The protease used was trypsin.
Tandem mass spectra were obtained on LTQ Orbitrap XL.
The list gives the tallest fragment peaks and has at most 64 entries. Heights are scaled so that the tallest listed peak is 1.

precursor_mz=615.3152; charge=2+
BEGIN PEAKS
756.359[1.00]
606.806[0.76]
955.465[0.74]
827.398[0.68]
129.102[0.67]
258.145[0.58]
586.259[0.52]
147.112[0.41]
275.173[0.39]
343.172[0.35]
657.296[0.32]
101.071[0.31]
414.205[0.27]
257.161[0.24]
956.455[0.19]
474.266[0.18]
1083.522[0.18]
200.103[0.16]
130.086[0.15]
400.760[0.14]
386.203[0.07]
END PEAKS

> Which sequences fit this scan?
RADAGDAVAQQK
Reliability: firm, 99%

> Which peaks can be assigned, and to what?
147.112  y1
275.173  y2
474.266  y4
343.172  b3
414.205  b4
586.259  b6
657.296  b7
756.359  b8
827.398  b9
955.465  b10
1083.522  b11
129.102  y1-H2O
130.086  y1-NH3
257.161  y2-H2O
258.145  y2-NH3
386.203  y3-NH3
606.806  prec-NH3++
200.103  internal-AQ
101.071  imm. Q

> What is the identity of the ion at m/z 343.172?
m/z: 343.172 | Ion: b3 | Description: the first 3 residues (RAD), charge 1+